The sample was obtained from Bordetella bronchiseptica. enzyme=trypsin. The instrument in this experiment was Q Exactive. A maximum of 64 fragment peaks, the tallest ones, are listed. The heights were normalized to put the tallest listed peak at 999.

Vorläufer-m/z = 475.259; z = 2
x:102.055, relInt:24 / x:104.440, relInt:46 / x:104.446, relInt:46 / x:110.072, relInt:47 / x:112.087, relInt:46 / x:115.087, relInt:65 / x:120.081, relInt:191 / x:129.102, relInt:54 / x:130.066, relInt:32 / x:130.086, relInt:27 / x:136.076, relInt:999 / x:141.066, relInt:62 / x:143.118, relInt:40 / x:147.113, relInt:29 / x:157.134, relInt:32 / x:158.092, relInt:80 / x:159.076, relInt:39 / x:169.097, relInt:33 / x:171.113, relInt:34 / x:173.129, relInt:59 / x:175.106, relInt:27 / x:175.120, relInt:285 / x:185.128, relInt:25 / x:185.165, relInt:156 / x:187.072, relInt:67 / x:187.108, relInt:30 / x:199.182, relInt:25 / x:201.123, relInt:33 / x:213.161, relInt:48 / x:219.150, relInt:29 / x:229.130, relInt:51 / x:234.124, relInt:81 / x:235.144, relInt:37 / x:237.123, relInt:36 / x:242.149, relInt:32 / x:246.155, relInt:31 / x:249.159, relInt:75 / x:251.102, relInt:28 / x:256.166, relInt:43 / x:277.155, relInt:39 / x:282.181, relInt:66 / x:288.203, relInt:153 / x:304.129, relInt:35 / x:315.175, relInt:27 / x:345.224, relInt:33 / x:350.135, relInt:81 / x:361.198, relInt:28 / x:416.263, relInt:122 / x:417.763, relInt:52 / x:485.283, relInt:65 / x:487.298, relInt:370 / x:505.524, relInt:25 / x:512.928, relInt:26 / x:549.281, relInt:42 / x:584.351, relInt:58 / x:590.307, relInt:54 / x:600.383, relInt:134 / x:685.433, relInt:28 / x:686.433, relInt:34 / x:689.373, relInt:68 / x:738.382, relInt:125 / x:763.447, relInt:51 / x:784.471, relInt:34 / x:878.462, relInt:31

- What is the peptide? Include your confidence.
  ADYLAAVAR
Confidence: 0.99

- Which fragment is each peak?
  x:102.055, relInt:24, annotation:unknown / x:104.440, relInt:46, annotation:unknown / x:104.446, relInt:46, annotation:unknown / x:110.072, relInt:47, annotation:unknown / x:112.087, relInt:46, annotation:imm. R-NH3 / x:115.087, relInt:65, annotation:unknown / x:120.081, relInt:191, annotation:unknown / x:129.102, relInt:54, annotation:unknown / x:130.066, relInt:32, annotation:unknown / x:130.086, relInt:27, annotation:unknown / x:136.076, relInt:999, annotation:imm. Y / x:141.066, relInt:62, annotation:unknown / x:143.118, relInt:40, annotation:internal-AV-CO / x:147.113, relInt:29, annotation:unknown / x:157.134, relInt:32, annotation:internal-LA-CO / x:158.092, relInt:80, annotation:y1-NH3 / x:159.076, relInt:39, annotation:a2 / x:169.097, relInt:33, annotation:unknown / x:171.113, relInt:34, annotation:internal-AV / x:173.129, relInt:59, annotation:unknown / x:175.106, relInt:27, annotation:unknown / x:175.120, relInt:285, annotation:y1 / x:185.128, relInt:25, annotation:internal-LA / x:185.165, relInt:156, annotation:unknown / x:187.072, relInt:67, annotation:b2 / x:187.108, relInt:30, annotation:unknown / x:199.182, relInt:25, annotation:unknown / x:201.123, relInt:33, annotation:unknown / x:213.161, relInt:48, annotation:unknown / x:219.150, relInt:29, annotation:unknown / x:229.130, relInt:51, annotation:y2-NH3 / x:234.124, relInt:81, annotation:unknown / x:235.144, relInt:37, annotation:unknown / x:237.123, relInt:36, annotation:unknown / x:242.149, relInt:32, annotation:internal-AAV / x:246.155, relInt:31, annotation:y2 / x:249.159, relInt:75, annotation:internal-YL-CO / x:251.102, relInt:28, annotation:unknown / x:256.166, relInt:43, annotation:internal-LAA / x:277.155, relInt:39, annotation:internal-YL / x:282.181, relInt:66, annotation:unknown / x:288.203, relInt:153, annotation:unknown / x:304.129, relInt:35, annotation:unknown / x:315.175, relInt:27, annotation:unknown / x:345.224, relInt:33, annotation:y3 / x:350.135, relInt:81, annotation:b3 / x:361.198, relInt:28, annotation:unknown / x:416.263, relInt:122, annotation:y4 / x:417.763, relInt:52, annotation:unknown / x:485.283, relInt:65, annotation:unknown / x:487.298, relInt:370, annotation:y5 / x:505.524, relInt:25, annotation:unknown / x:512.928, relInt:26, annotation:unknown / x:549.281, relInt:42, annotation:unknown / x:584.351, relInt:58, annotation:unknown / x:590.307, relInt:54, annotation:unknown / x:600.383, relInt:134, annotation:y6 / x:685.433, relInt:28, annotation:unknown / x:686.433, relInt:34, annotation:unknown / x:689.373, relInt:68, annotation:unknown / x:738.382, relInt:125, annotation:unknown / x:763.447, relInt:51, annotation:y7 / x:784.471, relInt:34, annotation:unknown / x:878.462, relInt:31, annotation:y8

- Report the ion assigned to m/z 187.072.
  m/z: 187.072 | Ion: b2 | Description: the first 2 residues (AD), charge 1+

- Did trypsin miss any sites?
  Missed sites: 0.